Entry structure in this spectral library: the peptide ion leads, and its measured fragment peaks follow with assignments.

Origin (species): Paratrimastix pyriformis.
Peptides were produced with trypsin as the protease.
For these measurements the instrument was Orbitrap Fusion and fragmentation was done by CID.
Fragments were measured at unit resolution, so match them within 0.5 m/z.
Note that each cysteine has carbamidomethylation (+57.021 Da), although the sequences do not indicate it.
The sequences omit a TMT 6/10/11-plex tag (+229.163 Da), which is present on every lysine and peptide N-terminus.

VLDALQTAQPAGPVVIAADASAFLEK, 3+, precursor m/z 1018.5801
376.3	37	y1
444.0	11	?
487.3	16	y2-H2O
505.4	23	y2
619.0	22	?
640.7	12	?
725.4	13	?
765.5	36	y4
766.4	19	y4 isotope
774.3	12	?
810.5	21	?
831.3	58	?
832.2	19	?
833.1	17	?
836.5	32	y5
839.0	33	?
845.3	16	?
846.3	24	?
869.7	17	?
889.6	33	?
892.8	12	?
894.8	15	y16++
899.1	11	?
902.1	13	b16++
920.5	17	?
923.6	13	y6
924.7	13	?
937.9	13	?
943.3	26	y17++
944.6	22	?
946.0	11	?
956.9	92	?
957.6	100	?
958.7	13	?
960.3	10	?
962.5	12	?
971.7	11	?
973.3	14	b18++
975.7	22	?
979.7	18	?
987.6	12	?
989.5	25	?
992.2	51	?
993.3	99	?
994.4	19	?
995.4	13	?
1001.8	27	?
1005.4	11	?
1007.5	37	y18++
1014.5	10	?
1028.6	13	?
1036.6	21	?
1041.8	21	?
1042.6	20	?
1043.5	16	?
1048.9	34	?
1062.9	35	?
1063.7	43	?
1064.6	10	?
1066.5	14	?
1067.1	11	?
1067.7	11	?
1070.0	24	?
1072.6	21	?
1076.3	17	?
1082.8	26	?
1083.7	71	?
1084.7	28	?
1100.3	26	?
1101.2	14	?
1103.6	19	?
1109.9	27	b21++
1122.4	12	?
1134.8	11	?
1136.9	29	?
1153.8	11	?
1157.9	34	?
1168.5	11	?
1169.7	89	b9
1170.8	68	b9 isotope
1171.9	21	?
1172.7	13	?
1181.7	12	?
1185.4	12	?
1195.7	12	?
1239.4	10	?
1244.1	16	?
1268.0	11	?
1275.7	22	?
1332.4	35	?
1338.0	17	?
1338.9	12	?
1340.6	18	?
1365.0	15	?
1381.9	11	?
1394.8	13	b12
1487.3	13	?
1511.0	11	?
1512.0	12	?
1514.0	11	?
Conf.: confident, 99%

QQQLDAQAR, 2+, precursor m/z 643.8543
229.1	3	y2-NH3
230.2	4	?
247.2	1	?
271.2	2	?
307.9	1	?
330.3	4	a1
340.4	1	?
345.3	2	?
357.1	1	?
358.2	8	b1
364.3	2	?
413.1	2	?
421.8	2	?
427.5	3	?
428.5	2	?
445.2	100	y4
446.3	4	y4 isotope
456.4	1	?
457.3	1	?
458.1	2	?
486.2	7	b2
503.2	1	?
507.8	1	?
533.1	1	?
543.1	1	?
547.8	1	?
556.7	5	?
560.2	3	y5
562.3	2	?
563.2	2	?
578.1	1	?
583.1	1	?
586.5	2	?
587.2	2	?
597.2	1	?
598.4	1	?
604.8	2	?
605.9	1	?
608.7	1	?
611.0	3	?
611.7	9	?
612.3	2	?
613.2	2	?
614.3	12	b3
615.3	2	b3 isotope
620.7	2	?
623.0	1	?
625.5	2	?
626.2	2	?
627.1	3	?
628.2	2	?
629.4	1	?
631.9	2	?
634.8	13	precursor-H2O++
635.5	14	?
673.3	3	y6
724.7	2	?
727.5	8	b4
745.5	2	?
775.6	1	?
801.4	4	y7
825.2	3	?
829.1	1	?
841.6	5	?
842.4	89	b5
843.5	7	b5 isotope
911.7	2	?
912.5	2	?
913.6	7	b6
929.5	10	y8
931.1	2	?
942.1	2	?
1013.5	1	?
1039.6	1	?
1041.5	8	b7
1043.3	1	?
1057.6	4	?
1112.6	9	b8
1113.4	1	?
1115.1	1	?
1128.7	10	?
1129.6	8	?
1130.6	4	?
1131.5	6	?
1132.6	8	?
1133.7	2	?
Conf.: confident, 99%

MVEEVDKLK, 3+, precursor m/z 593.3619
230.1	15	?
248.3	8	?
308.3	6	?
327.2	4	?
355.1	22	?
358.9	4	?
361.1	10	b1
373.4	7	?
376.3	21	y1
423.2	4	?
423.9	98	y3++
424.6	7	?
433.4	4	?
437.2	5	?
458.4	7	?
460.3	14	b2
461.6	4	?
471.2	5	?
472.5	5	?
477.4	6	?
480.0	5	?
481.3	8	y4++
488.8	6	?
490.3	4	?
496.0	4	?
510.8	5	?
513.4	4	?
514.4	4	?
516.4	4	?
525.0	4	?
527.9	4	?
530.8	23	y5++
533.1	5	?
535.2	5	?
538.2	6	?
540.0	6	?
541.8	4	?
544.1	6	?
545.0	4	?
547.1	5	?
548.7	8	?
554.5	7	?
561.4	17	a3
562.5	8	?
566.5	15	?
570.4	4	?
571.4	10	b3-H2O
572.3	14	?
575.3	10	?
575.9	5	?
576.8	9	?
579.4	4	?
581.1	22	?
582.3	4	?
583.3	14	?
584.4	25	?
585.3	4	?
587.2	26	?
608.2	4	?
622.3	5	?
627.8	5	?
636.6	6	?
645.4	6	b7++
647.2	4	?
659.7	11	y7++
663.0	6	?
674.7	5	?
688.3	5	?
689.4	4	?
690.6	10	?
691.5	4	?
696.0	5	?
701.8	13	b8++
704.9	6	?
706.7	6	?
708.7	8	?
709.4	17	y8++
710.2	4	?
711.1	4	?
718.4	13	b4
722.2	5	?
725.9	5	?
727.3	5	?
728.0	4	?
750.3	4	?
751.1	5	?
766.9	4	?
775.0	20	?
802.0	9	?
803.5	7	?
811.0	100	?
811.9	75	?
812.5	61	?
813.5	6	?
843.4	6	?
932.5	37	b6
933.4	6	b6 isotope
1027.5	7	?
1028.5	6	?
1029.6	7	?
Conf.: confident, 99%

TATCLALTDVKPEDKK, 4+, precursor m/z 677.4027
230.3	6	?
331.3	3	b1
343.4	2	?
367.5	28	y2++
376.4	2	y1
386.3	2	?
388.8	3	?
402.3	3	b2
424.9	9	y3++
446.4	3	?
457.4	2	?
478.2	5	?
481.9	6	?
485.3	2	?
503.3	2	b3
511.2	96	?
531.4	1	?
538.1	26	y5++
543.6	2	?
549.7	6	?
563.4	2	?
572.3	6	?
573.3	3	?
575.3	2	?
578.4	3	?
579.4	4	?
582.9	21	?
621.0	9	y10+++
638.1	2	?
638.9	2	?
639.7	2	?
644.3	5	?
645.1	3	?
646.0	7	?
654.9	2	?
657.6	4	?
661.6	2	?
662.3	2	?
663.3	10	b4
664.4	3	b4 isotope
666.4	17	?
668.6	5	?
687.4	3	?
689.0	10	?
699.6	2	?
716.8	14	y6++
733.6	7	y2
735.7	3	?
763.2	1	?
765.8	6	?
766.5	11	?
769.4	5	?
775.1	1	?
776.3	8	b5
777.3	2	b5 isotope
778.2	4	?
784.1	5	?
793.1	7	?
796.6	2	?
798.4	2	?
803.2	2	?
808.4	2	?
816.8	7	?
817.6	14	?
820.7	2	?
823.9	17	y8++
825.5	2	?
826.8	13	?
837.0	2	?
839.9	2	?
845.6	18	?
847.5	13	b6
848.7	7	?
850.4	16	?
851.6	100	?
853.5	4	?
873.6	15	?
874.7	22	?
908.7	2	?
920.5	3	?
930.5	12	y10++ or b13++
931.4	9	?
960.5	3	b7
961.5	2	b7 isotope
962.7	2	?
963.7	2	?
966.0	4	?
966.8	7	?
979.2	2	?
987.7	17	b14++
988.7	7	?
1014.6	2	?
1061.6	2	b8
1074.8	7	y5
1075.7	4	y5 isotope
1176.7	14	b9
1177.7	8	b9 isotope
1178.7	3	?
1199.0	2	?
1200.0	4	?
Conf.: confident, 99%

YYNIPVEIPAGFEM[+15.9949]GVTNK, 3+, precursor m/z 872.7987
326.2	10	?
327.2	2	?
345.2	2	?
376.3	13	y1
377.4	2	y1 isotope
439.2	4	?
441.0	3	?
448.0	3	?
473.3	2	y2-NH3
490.5	20	y2 or b6++
502.2	4	?
512.3	2	?
554.9	11	b7++
556.1	2	?
574.3	4	?
585.4	2	?
586.2	2	?
591.3	34	y3
592.3	9	y3 isotope
605.9	3	?
611.5	12	b8++
614.7	7	y9++
637.3	2	?
649.2	6	?
650.2	2	?
660.0	2	?
666.5	2	?
670.3	3	b3
689.4	9	y11-H2O++
690.3	12	y4
691.3	2	y4 isotope
698.7	100	y11++
706.2	2	?
724.3	2	?
730.4	2	?
746.5	2	?
747.5	13	y5
748.5	4	y5 isotope
755.2	13	y12++
777.5	4	?
783.4	49	b4
784.5	24	b4 isotope
797.9	2	?
805.4	9	?
806.3	5	?
811.1	3	?
819.9	2	?
845.6	3	?
846.2	3	?
851.9	6	?
853.3	3	?
856.2	2	?
861.3	4	?
888.5	2	?
894.6	7	y6
895.8	4	?
906.4	4	?
907.5	3	?
909.1	2	?
917.7	9	y15++
918.5	2	?
936.6	2	?
944.1	2	?
973.6	2	?
979.6	5	b6
980.5	3	b6 isotope
1002.7	3	?
1005.3	3	?
1014.0	12	?
1020.4	3	?
1021.4	3	?
1023.6	8	y7
1024.6	4	y7 isotope
1055.4	2	?
1064.6	6	?
1066.3	2	?
1087.8	2	?
1108.7	20	b7
1109.7	17	b7 isotope
1112.4	3	?
1121.4	4	?
1170.6	3	y8
1171.7	3	?
1221.0	5	?
1221.8	66	b8
1222.8	58	b8 isotope
1224.2	12	?
1227.8	4	y9
1228.7	3	y9 isotope
1243.7	2	?
1244.7	2	?
1377.9	2	?
1378.8	4	?
1379.8	2	?
1389.9	6	b10
1391.0	5	b10 isotope
1395.9	23	y11
1396.9	19	y11 isotope
1397.9	4	?
1594.9	2	?
Conf.: confident, 99%